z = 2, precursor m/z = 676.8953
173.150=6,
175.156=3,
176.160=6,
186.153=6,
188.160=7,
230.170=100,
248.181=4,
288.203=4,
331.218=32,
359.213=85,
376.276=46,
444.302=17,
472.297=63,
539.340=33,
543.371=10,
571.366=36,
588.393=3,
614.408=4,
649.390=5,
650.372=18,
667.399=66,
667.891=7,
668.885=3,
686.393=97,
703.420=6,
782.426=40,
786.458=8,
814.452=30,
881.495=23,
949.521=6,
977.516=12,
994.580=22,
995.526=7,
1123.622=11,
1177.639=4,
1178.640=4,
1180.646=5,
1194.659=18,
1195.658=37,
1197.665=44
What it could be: {"[TMT6plex]-ELVDQYK[TMT6plex]": "99%"}
PTMs: a TMT 6/10/11-plex tag on the N-terminus and a TMT 6/10/11-plex tag on K7 | Formula: C56[13C]8H103N11[15N]2O18 | Explained intensity: 81% | Neutral mass: 1351.776 Da
Interpreted peaks: {"230.170": "cleaved tag", "331.218": "a1", "359.213": "b1", "376.276": "y1", "444.302": "a2", "472.297": "b2", "539.340": "y2", "543.371": "a3", "571.366": "b3", "649.390": "y3-H2O", "650.372": "y3-NH3", "667.399": "y3", "667.891": "precursor-H2O^2", "686.393": "b4", "782.426": "y4", "786.458": "a5", "814.452": "b5", "881.495": "y5", "949.521": "a6", "977.516": "b6", "994.580": "y6"}

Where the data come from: The sample was prepared from Drosophila melanogaster. Sample conditions: run type: fraction series; strain: w1118; material: thorax (skeletal muscle), male; mixed conditions: age 1 week and 8 weeks; fraction: 12. Digestion enzyme: trypsin. These are HCD spectra acquired on Orbitrap Fusion.